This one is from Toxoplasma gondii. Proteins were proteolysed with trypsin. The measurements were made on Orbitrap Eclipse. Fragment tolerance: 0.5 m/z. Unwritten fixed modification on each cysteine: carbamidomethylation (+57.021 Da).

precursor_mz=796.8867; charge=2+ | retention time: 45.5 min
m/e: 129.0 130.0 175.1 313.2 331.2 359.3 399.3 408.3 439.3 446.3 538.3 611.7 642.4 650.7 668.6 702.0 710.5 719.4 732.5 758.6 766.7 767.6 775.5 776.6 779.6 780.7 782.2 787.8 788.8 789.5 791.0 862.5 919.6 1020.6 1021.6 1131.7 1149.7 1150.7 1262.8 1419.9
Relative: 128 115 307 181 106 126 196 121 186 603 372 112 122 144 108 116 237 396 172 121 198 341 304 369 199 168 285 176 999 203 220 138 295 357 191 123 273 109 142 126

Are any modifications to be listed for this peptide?
Nope.

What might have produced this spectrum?
  AGTTLETGSPMTPAMK (99%)

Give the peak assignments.
y4 at 446.3, y7 at 775.5, y8 at 862.5, y9 at 919.6, y10 at 1020.6, y11 at 1149.7, y12 at 1262.8, b2 at 129.0, b4 at 331.2, y11-H2O at 1131.7, b4-H2O at 313.2, precursor-NH3++ at 788.8, y10 iso1 at 1021.6, y11 iso1 at 1150.7

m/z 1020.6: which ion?
m/z 1020.6: y10, the last 10 residues (TGSPMTPAMK), charge 1+.

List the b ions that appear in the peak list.
b2 and b4.